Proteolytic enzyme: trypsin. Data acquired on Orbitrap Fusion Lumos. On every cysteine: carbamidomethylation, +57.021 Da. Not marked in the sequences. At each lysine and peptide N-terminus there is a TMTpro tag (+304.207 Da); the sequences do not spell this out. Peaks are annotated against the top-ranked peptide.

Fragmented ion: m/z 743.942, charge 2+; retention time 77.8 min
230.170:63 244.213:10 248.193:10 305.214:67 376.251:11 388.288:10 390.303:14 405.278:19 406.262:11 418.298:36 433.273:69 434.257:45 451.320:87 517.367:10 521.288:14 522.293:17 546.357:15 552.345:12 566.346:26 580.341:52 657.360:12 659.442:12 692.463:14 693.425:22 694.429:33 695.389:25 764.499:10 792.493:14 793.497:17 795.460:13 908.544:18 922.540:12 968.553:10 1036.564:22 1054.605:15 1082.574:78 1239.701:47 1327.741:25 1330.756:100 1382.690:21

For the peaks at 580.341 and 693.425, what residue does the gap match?
Spacing 113.084 -> leucine or isoleucine (L/I), residue mass 113.084.

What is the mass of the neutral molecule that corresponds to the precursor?
Applying (m/z − 1.00728) × 2 yields 1485.869 Da.

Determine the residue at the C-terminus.
Lysine, written K.

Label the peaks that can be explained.
451.320 y1 +K, 566.346 y2 +D, 695.389 y3 +E, 1054.605 y6 +FLV, 433.273 b1 +Q, 580.341 b2 +F, 693.425 b3 +L, 792.493 b4 +V, 1036.564 b6 +ED, 405.278 a1, 552.345 a2, 764.499 a4, 305.214 intact tag

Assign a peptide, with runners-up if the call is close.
{"QFLVEDK": "very high, 99%"}

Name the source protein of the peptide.
SEC24 homolog D, COPII coat complex component (Sec24d, Q6NXL1), residues 1002 to 1008.

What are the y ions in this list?
y1, y2, y3 and y6.